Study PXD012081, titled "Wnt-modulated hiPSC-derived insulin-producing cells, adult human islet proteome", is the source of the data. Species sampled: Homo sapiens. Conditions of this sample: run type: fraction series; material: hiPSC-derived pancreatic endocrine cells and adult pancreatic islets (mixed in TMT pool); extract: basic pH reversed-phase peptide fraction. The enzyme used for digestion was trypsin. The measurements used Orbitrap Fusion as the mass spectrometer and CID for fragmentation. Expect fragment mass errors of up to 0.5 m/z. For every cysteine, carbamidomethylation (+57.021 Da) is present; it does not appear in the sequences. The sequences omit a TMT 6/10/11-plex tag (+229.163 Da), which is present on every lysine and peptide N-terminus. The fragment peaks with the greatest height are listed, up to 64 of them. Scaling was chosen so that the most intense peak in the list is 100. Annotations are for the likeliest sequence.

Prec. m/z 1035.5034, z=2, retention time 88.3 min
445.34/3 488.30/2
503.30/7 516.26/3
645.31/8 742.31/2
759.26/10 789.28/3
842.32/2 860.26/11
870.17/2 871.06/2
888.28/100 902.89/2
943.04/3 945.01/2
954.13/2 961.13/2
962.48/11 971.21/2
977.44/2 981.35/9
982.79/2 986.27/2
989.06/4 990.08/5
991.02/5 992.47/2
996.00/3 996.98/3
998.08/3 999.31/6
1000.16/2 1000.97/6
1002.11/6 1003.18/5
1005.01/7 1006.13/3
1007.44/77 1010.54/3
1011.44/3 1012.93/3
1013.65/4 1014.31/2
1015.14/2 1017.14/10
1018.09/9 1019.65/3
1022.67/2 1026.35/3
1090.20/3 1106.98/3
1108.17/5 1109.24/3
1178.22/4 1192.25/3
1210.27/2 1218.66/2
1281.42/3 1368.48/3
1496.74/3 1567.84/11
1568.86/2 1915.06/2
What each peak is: 962.48 is y8, 1281.42 is y11, 1368.48 is y12, 1496.74 is y14, 1567.84 is y15, 503.30 is b3, 789.28 is b7, 860.26 is b8, 842.32 is b8-H2O, 1568.86 is y15 M+1
Best candidate: TGDAGASATFPMQCSALR (probable)
Chemical formula: C83[13C]4H141N24[15N]O29S2
Calculated mass: 2068.9873 Da
Mass error: +2.4 ppm
Share of listed intensity explained: 13%
Backbone bonds with an ion: 6 of 17
Neutral mass: 2068.992 Da
Order not shown by the fragments: T1-D3, G5-A6, T9-F10, P11-R18